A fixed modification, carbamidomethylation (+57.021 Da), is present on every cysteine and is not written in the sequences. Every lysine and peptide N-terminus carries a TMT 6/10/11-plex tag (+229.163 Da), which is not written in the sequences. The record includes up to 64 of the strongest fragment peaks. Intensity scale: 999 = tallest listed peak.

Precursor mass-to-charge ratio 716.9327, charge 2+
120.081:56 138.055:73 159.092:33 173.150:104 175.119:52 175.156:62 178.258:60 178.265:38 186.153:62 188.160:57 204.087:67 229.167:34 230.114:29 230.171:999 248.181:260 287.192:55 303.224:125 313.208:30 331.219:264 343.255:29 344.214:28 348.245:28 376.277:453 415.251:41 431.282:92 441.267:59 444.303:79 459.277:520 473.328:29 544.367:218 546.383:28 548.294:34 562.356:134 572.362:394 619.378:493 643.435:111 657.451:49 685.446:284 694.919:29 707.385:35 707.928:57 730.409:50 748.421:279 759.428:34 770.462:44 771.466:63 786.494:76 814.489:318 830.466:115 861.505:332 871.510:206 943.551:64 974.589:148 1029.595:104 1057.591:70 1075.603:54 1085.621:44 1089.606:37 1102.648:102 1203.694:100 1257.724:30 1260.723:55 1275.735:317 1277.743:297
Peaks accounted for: y(1)+ (376.277), y(2)+ (562.356), y(3)+ (619.378), y(4)+ (748.421), y(5)+ (861.505), y(6)+ (974.589), y(7)+ (1102.648), b(1)+ (331.219), b(2)+ (459.277), b(3)+ (572.362), b(4)+ (685.446), b(5)+ (814.489), b(6)+ (871.510), b(7)+ (1057.591), y(4)-H2O+ (730.409), y(7)-NH3+ (1085.621), b(2)-H2O+ (441.267), a(1)+ (303.224), a(2)+ (431.282), a(3)+ (544.367), a(4)+ (657.451), a(5)+ (786.494), a(7)+ (1029.595), parent-H2O++ (707.928), Imm-W (159.092), intact tag (230.171)
Peptide call: TQILEGWK (confidence 0.99)
Chemical formula: C61[13C]8H111N13[15N]2O17 | Share of listed intensity explained: 68% | Cleavages seen: 7 of 7 | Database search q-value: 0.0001 | Protein: NAD(P)H dehydrogenase [quinone] 1 (Nqo1, G3I015) | Location: 202-209 | Taxon: Cricetulus griseus | Order not shown by the fragments: none

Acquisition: Origin (species): Cricetulus griseus. Sample conditions: tmt channels: CHO-K1-IgG cells, CHL-YN-IgG cells, lung tissue (triplicates); fraction: 24. Protein digestion was performed with trypsin. Acquired on Orbitrap Fusion Lumos with HCD.